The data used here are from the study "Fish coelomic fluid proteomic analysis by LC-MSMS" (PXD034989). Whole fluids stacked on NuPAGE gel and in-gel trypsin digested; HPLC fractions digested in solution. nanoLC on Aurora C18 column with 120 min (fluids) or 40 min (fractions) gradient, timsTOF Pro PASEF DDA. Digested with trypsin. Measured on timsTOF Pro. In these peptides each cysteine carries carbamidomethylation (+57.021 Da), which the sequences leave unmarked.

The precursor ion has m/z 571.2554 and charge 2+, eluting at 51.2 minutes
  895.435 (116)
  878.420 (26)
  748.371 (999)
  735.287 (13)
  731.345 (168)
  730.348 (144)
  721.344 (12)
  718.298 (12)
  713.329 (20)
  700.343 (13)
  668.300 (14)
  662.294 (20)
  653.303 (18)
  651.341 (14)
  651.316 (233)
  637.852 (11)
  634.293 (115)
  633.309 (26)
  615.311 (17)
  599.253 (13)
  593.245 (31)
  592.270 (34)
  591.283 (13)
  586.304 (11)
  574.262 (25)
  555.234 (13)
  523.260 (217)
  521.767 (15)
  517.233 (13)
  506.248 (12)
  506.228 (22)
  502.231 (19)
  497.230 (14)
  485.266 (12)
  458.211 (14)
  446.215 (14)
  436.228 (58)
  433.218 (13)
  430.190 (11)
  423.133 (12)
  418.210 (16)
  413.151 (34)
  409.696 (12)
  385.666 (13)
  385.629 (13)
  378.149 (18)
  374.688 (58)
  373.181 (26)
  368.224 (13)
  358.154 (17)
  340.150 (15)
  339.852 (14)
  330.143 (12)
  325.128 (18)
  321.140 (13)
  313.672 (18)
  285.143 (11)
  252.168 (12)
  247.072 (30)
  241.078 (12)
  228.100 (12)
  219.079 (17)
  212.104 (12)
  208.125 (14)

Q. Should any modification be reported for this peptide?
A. None.

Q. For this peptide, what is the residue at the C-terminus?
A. R (arginine).

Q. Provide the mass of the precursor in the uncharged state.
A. The calculation (m/z − 1.00728) × 2 returns 1140.496 Da.

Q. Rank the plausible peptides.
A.
1) DMFPQSGFGR, probability 99%

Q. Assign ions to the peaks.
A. a2 = 219.079 | b2 = 247.072 | internal FPQ = 373.181 | y7++ = 374.688 | y4 = 436.228 | y5-NH3 = 506.228 | internal PQSGF = 517.233 | y5 = 523.260 | internal PQSGFG = 574.262 | y6-H2O = 633.309 | y6-NH3 = 634.293 | y6 = 651.316 | y7-H2O = 730.348 | y7-NH3 = 731.345 | y7 = 748.371 | y8-NH3 = 878.420 | y8 = 895.435

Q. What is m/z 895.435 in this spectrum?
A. m/z 895.435 represents y8, namely the last 8 residues (FPQSGFGR), charge 1+.